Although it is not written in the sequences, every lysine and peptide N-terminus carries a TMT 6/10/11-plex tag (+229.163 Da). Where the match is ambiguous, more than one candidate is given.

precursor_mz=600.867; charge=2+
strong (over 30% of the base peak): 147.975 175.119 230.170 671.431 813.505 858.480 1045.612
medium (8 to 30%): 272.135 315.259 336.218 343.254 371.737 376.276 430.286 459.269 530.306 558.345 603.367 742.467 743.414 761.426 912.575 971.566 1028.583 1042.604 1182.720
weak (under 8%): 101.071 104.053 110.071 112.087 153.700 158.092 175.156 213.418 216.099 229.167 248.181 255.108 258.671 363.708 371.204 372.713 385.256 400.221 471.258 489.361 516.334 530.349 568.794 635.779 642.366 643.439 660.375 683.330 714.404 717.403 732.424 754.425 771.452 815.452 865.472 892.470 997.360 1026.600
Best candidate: ISQLAAVNR, high
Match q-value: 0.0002; Neutral mass: 1199.719 Da; Residues the ladder does not order: none
What each peak is:
- immonium Q, 101.071
- immonium R-17, 112.087
- y1-17, 158.092
- y1, 175.119
- internal SQ, 216.099
- intact tag, 230.170
- y2-17, 272.135
- a1, 315.259
- b1, 343.254
- y3-17, 371.204
- internal SQLA, 400.221
- b2, 430.286
- y4, 459.269
- y5, 530.306
- a3, 530.349
- b3, 558.345
- a4, 643.439
- b4, 671.431
- b5, 742.467
- y7-17, 754.425
- y7, 771.452
- b6, 813.505
- y8, 858.480
- b7, 912.575

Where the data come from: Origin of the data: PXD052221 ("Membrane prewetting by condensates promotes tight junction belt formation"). Sample organism: Canis lupus familiaris. Enzymatic digestion was performed using trypsin. Measured on Orbitrap Fusion Lumos.